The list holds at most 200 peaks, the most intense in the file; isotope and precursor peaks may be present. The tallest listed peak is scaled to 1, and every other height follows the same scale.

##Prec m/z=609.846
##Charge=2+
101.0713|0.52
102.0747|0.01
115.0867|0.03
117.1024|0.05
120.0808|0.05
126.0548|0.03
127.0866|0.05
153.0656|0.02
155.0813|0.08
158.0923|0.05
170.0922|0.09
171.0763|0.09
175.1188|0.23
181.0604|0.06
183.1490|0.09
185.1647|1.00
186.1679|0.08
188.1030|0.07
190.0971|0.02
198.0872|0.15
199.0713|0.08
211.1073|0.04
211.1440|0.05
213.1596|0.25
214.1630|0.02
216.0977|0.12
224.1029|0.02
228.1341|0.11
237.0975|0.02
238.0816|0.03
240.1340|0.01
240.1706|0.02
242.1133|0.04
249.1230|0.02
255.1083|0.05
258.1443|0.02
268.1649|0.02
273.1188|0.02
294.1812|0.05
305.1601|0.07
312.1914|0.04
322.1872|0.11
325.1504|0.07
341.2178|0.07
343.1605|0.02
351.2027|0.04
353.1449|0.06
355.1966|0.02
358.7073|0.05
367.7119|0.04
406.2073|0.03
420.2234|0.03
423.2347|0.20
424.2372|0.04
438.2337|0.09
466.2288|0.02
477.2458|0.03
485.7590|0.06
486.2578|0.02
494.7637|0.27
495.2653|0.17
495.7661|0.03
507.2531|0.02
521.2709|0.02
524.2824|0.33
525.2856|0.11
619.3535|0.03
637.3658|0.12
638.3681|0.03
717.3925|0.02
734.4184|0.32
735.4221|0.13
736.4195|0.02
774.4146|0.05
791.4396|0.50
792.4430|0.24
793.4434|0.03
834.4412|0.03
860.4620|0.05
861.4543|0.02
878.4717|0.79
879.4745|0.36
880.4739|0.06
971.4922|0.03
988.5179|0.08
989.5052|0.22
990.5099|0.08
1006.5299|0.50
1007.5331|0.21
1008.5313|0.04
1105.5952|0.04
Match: LVQSGPLTTFR, probability 0.99
Chemical formula: C55H91N15O16
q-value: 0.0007
Taxon: Rattus norvegicus
Measured neutral mass: 1217.677 Da
Order not fixed by the main ion series: none
Fragment ions: 101.0713 (immonium Q), 102.0747 (immonium Q isotope), 120.0808 (immonium F), 127.0866 (GP-CO internal), 155.0813 (GP internal), 158.0923 (y1-NH3), 175.1188 (y1), 183.1490 (PL-CO internal), 185.1647 (a2), 186.1679 (a2 isotope), 188.1030 (QS-CO internal), 198.0872 (QS-H2O internal), 211.1440 (PL internal), 213.1596 (b2), 214.1630 (b2 isotope), 216.0977 (QS internal), 224.1029 (SGP-H2O internal), 228.1341 (VQ internal), 242.1133 (SGP internal), 249.1230 (TF internal), 255.1083 (QSG-H2O internal), 268.1649 (GPL internal), 273.1188 (QSG internal), 294.1812 (PLT-H2O internal), 305.1601 (y2-NH3), 312.1914 (PLT internal), 322.1872 (y2), 341.2178 (b3), 355.1966 (SGPL internal), 358.7073 (y6-H2O++), 367.7119 (y6++), 406.2073 (y3-NH3), 423.2347 (y3), 424.2372 (y3 isotope), 494.7637 (y9-H2O++), 495.2653 (y9-H2O++ isotope), 495.7661 (y9-H2O++ 2nd isotope), 507.2531 (y4-NH3), 524.2824 (y4), 525.2856 (y4 isotope), 619.3535 (y5-H2O), 637.3658 (y5), 638.3681 (y5 isotope), 717.3925 (y6-NH3), 734.4184 (y6), 735.4221 (y6 isotope), 736.4195 (y6 2nd isotope), 774.4146 (y7-NH3), 791.4396 (y7), 792.4430 (y7 isotope), 793.4434 (y7 2nd isotope), 860.4620 (y8-H2O), 878.4717 (y8), 879.4745 (y8 isotope), 880.4739 (y8 2nd isotope), 988.5179 (y9-H2O), 989.5052 (y9-NH3), 990.5099 (y9-NH3 isotope), 1006.5299 (y9), 1007.5331 (y9 isotope), 1008.5313 (y9 2nd isotope), 1105.5952 (y10)

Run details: Material from Rattus norvegicus was analysed. Recorded for this sample: method: nanoLC-MS/MS, data-dependent acquisition, label-free. Cleavage enzyme: trypsin.